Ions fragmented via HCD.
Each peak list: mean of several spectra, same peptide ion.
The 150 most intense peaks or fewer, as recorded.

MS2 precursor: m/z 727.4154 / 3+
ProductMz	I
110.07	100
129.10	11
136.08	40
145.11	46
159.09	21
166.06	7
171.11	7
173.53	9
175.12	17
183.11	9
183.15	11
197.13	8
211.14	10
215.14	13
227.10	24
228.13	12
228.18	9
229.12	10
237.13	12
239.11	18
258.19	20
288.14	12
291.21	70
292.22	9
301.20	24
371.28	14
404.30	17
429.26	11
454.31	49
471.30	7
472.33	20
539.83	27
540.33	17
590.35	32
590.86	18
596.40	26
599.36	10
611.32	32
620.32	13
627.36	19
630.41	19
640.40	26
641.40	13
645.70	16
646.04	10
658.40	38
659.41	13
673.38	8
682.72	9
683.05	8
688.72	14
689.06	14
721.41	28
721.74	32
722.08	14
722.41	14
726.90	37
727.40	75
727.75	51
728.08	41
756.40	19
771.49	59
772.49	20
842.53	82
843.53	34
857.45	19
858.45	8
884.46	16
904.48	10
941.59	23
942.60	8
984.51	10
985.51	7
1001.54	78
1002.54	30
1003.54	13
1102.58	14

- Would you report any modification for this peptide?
  Yes. The peptide carries the following: an iTRAQ 4-plex tag on the N-terminus and an iTRAQ 4-plex tag on K11.

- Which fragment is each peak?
  904.48  y(6)+
1001.54  y(7)+
1102.58  y(8)+
620.32  y(9)++
258.19  b(1)+
371.28  b(2)+
472.33  b(3)+
658.40  b(4)+
771.49  b(5)+
842.53  b(6)+
941.59  b(7)+
539.83  b(8)++
590.35  b(9)++
228.13  y(2)-H2O+
229.12  y(2)-NH3+
984.51  y(7)-NH3+
611.32  y(9)-H2O++
454.31  b(3)-H2O+
640.40  b(4)-H2O+
630.41  a(4)+
721.41  p-H2O+++
171.11  internal-AV
197.13  internal-IT-H2O
215.14  internal-IT
237.13  internal-VH
239.11  internal-HT
288.14  internal-TW
471.30  internal-TPK(itraq4)
599.36  internal-TPK(itraq4)Q
627.36  internal-PK(itraq4)QE
756.40  internal-PK(itraq4)QEE
884.46  internal-PK(itraq4)QEEQ
110.07  H immonium
159.09  W immonium
145.11  cleaved tag
540.33  b(8)++ M+1
590.86  b(9)++ M+1
641.40  b(4)-H2O+ M+1
659.41  b(4)+ M+1
721.74  p-H2O+++ M+1
722.08  p-H2O+++ M+2
722.41  p-H2O+++ M+3
772.49  b(5)+ M+1
843.53  b(6)+ M+1
942.60  b(7)+ M+1
985.51  y(7)-NH3+ M+1
1002.54  y(7)+ M+1
1003.54  y(7)+ M+2

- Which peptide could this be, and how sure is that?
  #1 (itraq4)-IITWLAVHTPK(itraq4)QEEQV	0.99